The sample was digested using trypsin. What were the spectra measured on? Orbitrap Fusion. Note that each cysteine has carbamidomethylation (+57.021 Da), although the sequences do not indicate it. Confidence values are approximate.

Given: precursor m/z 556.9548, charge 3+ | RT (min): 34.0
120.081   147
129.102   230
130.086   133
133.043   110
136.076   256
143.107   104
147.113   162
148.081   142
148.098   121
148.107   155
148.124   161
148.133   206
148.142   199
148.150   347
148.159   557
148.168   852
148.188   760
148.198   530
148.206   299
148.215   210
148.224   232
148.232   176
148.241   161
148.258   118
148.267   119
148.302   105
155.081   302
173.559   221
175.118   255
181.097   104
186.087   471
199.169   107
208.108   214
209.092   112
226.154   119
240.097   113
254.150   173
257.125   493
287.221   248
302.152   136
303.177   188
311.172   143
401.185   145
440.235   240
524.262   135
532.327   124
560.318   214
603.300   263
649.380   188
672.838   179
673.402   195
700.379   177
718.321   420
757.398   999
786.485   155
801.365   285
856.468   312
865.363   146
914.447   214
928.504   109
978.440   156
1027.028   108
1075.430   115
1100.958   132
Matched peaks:
  175.118 y1 +R
  303.177 y2 +Q
  440.235 y3 +H
  603.300 y4 +Y
  302.152 y4++
  718.321 y5 +D
  865.363 y6 +M[Oxidation]
  978.440 y7 +L
  672.838 y11++
  801.365 y6-CH4SO
  914.447 y7-CH4SO
  208.108 b2-H2O
  209.092 b2-NH3
  560.318 b6-H2O
  673.402 b7-H2O
  786.485 b8-H2O
  254.150 int(VPG)
  136.076 Imm-Y
Best hit: QPVPGVLLM[Oxidation]DYHQR, 99%
Modified residues: oxidation on M9
Formula: C74H117N21O21S
Backbone bonds with an ion: 8 of 13